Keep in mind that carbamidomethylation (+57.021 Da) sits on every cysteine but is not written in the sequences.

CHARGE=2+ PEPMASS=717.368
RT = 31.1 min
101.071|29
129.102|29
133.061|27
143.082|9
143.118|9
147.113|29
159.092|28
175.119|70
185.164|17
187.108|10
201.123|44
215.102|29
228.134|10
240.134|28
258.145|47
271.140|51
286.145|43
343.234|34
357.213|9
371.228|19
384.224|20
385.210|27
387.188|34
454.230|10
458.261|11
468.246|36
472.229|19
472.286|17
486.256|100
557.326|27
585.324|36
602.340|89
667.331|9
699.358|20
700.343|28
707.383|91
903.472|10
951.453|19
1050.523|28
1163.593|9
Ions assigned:
y1 +R	175.119
y7	707.383
y9 +ED	951.453
y10 +V	1050.523
b2 +AA	143.082
b3 +Q	271.140
b4 +I	384.224
imm. Q	101.071
Candidate sequences:
1. AAQIVEDPGPPPSR	0.90
Formula: C62H100N18O21
Calculated mass: 1432.7310 Da
Bond coverage: 6 of 13
Organism: Myxococcus xanthus
Measured neutral mass: 1432.721 Da
Residues the ladder does not order: E6-D7, P8-S13

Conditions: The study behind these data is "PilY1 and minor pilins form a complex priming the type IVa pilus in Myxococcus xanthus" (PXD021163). Origin (species): Myxococcus xanthus DK 1622. Experimental condition: strain: DK1622 derivative. The proteins underwent trypsin digestion. Instrument | Q Exactive.